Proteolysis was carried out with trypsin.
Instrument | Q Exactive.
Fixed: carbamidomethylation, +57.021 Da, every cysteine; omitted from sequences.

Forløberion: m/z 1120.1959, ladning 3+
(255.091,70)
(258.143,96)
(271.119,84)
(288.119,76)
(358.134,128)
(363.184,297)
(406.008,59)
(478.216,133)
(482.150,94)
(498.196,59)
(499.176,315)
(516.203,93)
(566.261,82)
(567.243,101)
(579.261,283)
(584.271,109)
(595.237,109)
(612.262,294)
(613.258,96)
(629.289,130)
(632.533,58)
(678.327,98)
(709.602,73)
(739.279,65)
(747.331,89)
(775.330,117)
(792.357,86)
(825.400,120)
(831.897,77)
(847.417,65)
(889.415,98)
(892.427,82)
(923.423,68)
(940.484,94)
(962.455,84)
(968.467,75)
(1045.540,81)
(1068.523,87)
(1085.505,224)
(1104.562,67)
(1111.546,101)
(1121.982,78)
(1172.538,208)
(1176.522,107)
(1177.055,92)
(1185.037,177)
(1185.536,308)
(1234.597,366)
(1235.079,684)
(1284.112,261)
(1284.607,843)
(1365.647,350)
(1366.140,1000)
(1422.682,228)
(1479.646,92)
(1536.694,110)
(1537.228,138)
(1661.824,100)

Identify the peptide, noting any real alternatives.
SAENNLYVVEGMQFDRGYISPYFVTDSEK (high)

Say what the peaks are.
y2-H2O (258.143), b3 (288.119), int. ENN (358.134), y3 (363.184), y4 (478.216), b5-H2O (498.196), b5-NH3 (499.176), b5 (516.203), y5 (579.261), b6-NH3 (612.262), b6 (629.289), y6 (678.327), b7-NH3 (775.330), b7 (792.357), y7 (825.400), y16 2+ (962.455), y9 (1085.505), y10 (1172.538), y20-NH3 2+ (1176.522), b21-H2O 2+ (1177.055), y20 2+ (1185.037), y20 2+ M+1 (1185.536), y21 2+ (1234.597), y22 2+ (1284.112), y23 2+ (1365.647), y23 2+ M+1 (1366.140), y14 (1661.824)

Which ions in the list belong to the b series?
b3, b5, b6 and b7.

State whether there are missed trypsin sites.
It contains 1, located after R16.

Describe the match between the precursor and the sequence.
Calculation gives m/z 1120.1906, hence an error of +4.7 ppm.